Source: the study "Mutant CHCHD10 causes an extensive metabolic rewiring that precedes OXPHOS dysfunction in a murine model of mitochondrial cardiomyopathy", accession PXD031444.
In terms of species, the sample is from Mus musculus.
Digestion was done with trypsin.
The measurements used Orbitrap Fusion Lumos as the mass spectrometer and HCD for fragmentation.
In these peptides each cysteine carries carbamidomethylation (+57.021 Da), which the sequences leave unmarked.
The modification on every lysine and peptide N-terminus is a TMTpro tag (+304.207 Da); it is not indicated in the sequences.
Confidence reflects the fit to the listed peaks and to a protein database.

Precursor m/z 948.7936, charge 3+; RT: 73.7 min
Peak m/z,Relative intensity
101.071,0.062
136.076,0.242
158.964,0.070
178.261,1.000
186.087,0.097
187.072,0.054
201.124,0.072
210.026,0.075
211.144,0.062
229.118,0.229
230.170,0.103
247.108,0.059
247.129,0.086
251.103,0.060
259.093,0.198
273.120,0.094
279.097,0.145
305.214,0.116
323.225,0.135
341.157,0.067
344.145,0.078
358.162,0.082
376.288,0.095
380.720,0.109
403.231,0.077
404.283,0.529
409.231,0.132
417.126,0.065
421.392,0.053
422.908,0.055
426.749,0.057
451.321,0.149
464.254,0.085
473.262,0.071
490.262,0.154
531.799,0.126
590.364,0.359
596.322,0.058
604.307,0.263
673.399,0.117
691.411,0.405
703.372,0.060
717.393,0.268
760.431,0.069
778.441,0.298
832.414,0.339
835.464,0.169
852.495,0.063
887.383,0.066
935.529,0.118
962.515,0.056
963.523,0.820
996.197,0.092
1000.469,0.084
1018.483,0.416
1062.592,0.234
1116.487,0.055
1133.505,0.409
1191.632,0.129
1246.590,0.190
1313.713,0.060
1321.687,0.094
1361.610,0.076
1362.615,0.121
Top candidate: VWTSGQVEEYDLDADDINSRVE
Estimated confidence: firm, 99%
Elemental formula: C116[13C]7H187N29[15N]2O46
Calculated monoisotopic mass: 2843.3422 Da
Error: +5.9 ppm
Share of listed intensity explained: 71%
Backbone bonds with an ion: 18 of 21
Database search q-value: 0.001
Source protein: Aquaporin-1 (Aqp1, Q02013)
Protein positions: 244-265
Measured neutral mass: 2843.359 Da
Termini: one end was not made by the enzyme
Ion assignments: 101.071 (immonium Q), 136.076 (immonium Y), 186.087 (int(GQ)), 187.072 (int(DA)), 229.118 (y2-H2O+), 247.129 (y2+), 251.103 (int(YD-CO)), 259.093 (int(EE)), 273.120 (int(SGQ)), 279.097 (int(YD)), 305.214 (whole tag), 344.145 (int(DLD)), 358.162 (int(VEE)), 376.288 (a1+), 403.231 (y3+), 404.283 (b1+), 417.126 (int(DADD)), 490.262 (y4+), 590.364 (b2+), 604.307 (y5+), 673.399 (b3-H2O+), 691.411 (b3+), 717.393 (y6+), 760.431 (b4-H2O+), 778.441 (b4+), 832.414 (y7+), 835.464 (b5+), 935.529 (a6+), 963.523 (b6+), 1000.469 (y9-H2O+), 1018.483 (y9+), 1062.592 (b7+), 1116.487 (y10-NH3+), 1133.505 (y10+), 1191.632 (b8+), 1246.590 (y11+), 1361.610 (y12+), 1362.615 (y12+ isotope)